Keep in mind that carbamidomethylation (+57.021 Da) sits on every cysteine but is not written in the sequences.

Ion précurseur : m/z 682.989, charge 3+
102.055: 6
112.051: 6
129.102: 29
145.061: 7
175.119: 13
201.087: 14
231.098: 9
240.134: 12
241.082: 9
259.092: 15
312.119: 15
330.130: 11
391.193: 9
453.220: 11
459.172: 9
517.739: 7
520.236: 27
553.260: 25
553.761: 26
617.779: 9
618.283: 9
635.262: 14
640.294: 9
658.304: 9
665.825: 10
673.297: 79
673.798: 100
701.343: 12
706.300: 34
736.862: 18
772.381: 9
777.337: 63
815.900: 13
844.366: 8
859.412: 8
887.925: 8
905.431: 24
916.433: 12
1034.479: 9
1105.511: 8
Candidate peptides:
- SGAGGSSAAAGSRPGDGGSLGSGAR [90%]
Chemical formula: C78H131N31O34
Calculated monoisotopic mass: 2045.9475 Da
Explained intensity: 15%
Cleavages seen: 10 of 24
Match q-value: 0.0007
Source protein: Protein CDV3 (Cdv3, Q4VAA2)
Location: 33-57
Observed mass: 2045.945 Da
Peptide ends: one end was not made by the enzyme
Order not fixed by the main ion series: S1-G2, G11-A24
Annotated peaks:
145.061,b(2)
175.119,y(1)
665.825,y(15) 2+
701.343,y(16) 2+
736.862,y(17) 2+
772.381,y(18) 2+
815.900,y(19) 2+
859.412,y(20) 2+
887.925,y(21) 2+
916.433,y(22) 2+

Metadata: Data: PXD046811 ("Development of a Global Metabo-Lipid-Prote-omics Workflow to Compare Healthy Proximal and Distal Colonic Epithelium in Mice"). The sample analysed here came from Mus musculus. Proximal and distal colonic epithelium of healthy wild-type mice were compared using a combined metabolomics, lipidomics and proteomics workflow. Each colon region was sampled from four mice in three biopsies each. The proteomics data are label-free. Experimental condition: genotype: wild type; health: healthy. Digested with trypsin. MS/MS on Q Exactive HF-X, fragmentation by HCD.